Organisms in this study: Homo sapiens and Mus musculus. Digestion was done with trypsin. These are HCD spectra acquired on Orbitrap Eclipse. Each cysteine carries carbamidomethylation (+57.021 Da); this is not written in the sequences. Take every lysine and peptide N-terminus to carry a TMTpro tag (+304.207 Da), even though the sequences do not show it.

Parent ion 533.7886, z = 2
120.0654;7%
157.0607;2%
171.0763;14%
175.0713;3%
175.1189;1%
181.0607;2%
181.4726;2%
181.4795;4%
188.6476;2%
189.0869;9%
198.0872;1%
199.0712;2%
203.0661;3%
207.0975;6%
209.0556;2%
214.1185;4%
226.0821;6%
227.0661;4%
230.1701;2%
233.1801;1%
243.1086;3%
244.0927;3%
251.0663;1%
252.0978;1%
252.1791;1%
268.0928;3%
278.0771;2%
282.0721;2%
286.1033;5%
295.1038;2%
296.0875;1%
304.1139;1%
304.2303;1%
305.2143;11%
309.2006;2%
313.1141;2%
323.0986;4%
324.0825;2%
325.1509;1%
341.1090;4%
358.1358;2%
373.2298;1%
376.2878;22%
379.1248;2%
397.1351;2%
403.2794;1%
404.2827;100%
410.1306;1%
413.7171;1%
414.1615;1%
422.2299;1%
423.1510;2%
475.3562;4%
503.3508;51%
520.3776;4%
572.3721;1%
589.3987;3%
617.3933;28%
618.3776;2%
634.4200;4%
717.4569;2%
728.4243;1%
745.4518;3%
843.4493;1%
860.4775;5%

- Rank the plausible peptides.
  1. VVNQDST [high]

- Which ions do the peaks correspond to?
  120.0654 y1 | 175.0713 int. DS-28 | 189.0869 y2-18 | 203.0661 int. DS | 207.0975 y2 | 214.1185 int. VN | 243.1086 int. NQ | 244.0927 int. QD | 304.1139 y3-18 | 305.2143 tag ion | 358.1358 int. NQD | 376.2878 a1 | 404.2827 b1 | 475.3562 a2 | 503.3508 b2 | 589.3987 a3 | 617.3933 b3 | 717.4569 a4 | 728.4243 b4-17 | 745.4518 b4 | 843.4493 b5-17 | 860.4775 b5

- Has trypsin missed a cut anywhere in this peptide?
  Zero missed sites.